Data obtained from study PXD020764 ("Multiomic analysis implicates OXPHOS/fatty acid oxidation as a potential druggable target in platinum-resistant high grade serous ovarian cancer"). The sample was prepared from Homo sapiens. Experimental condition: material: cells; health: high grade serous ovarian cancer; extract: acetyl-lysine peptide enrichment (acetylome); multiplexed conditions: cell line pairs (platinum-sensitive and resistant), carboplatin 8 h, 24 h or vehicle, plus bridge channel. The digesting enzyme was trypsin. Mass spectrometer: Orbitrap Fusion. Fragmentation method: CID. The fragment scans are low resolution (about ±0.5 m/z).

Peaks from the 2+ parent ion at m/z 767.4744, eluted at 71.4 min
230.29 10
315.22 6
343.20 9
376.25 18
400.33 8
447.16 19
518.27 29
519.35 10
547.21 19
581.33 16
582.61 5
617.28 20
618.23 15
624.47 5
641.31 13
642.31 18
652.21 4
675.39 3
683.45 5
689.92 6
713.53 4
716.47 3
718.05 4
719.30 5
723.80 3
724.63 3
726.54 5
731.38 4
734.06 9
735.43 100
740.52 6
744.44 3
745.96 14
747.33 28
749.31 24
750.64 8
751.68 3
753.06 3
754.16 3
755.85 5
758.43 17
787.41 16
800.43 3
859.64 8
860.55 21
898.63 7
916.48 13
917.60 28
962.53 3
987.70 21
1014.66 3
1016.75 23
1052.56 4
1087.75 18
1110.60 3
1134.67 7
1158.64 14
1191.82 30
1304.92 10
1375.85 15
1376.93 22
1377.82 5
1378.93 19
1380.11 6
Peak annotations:
376.25  y1
447.16  y2
518.27  y3
617.28  y4
787.41  y5
916.48  y6
987.70  y7
1134.67  y8
1191.82  y9
343.20  b1
400.33  b2
547.21  b3
747.33  b5
917.60  b6
1016.75  b7
1087.75  b8
1158.64  b9
898.63  y6-H2O
315.22  a1
719.30  a5
758.43  prec-H2O 2+
Peptide matches:
1. [TMT6plex]-IGFAEK[Acetyl]VAAK[TMT6plex] (99%)
Monoisotopic mass: 1532.9332 Da; Error: +0.7 ppm; Intensity explained: 45%; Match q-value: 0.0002; Taxon: Homo sapiens; Measured neutral mass: 1532.934 Da; Residues the ladder does not order: none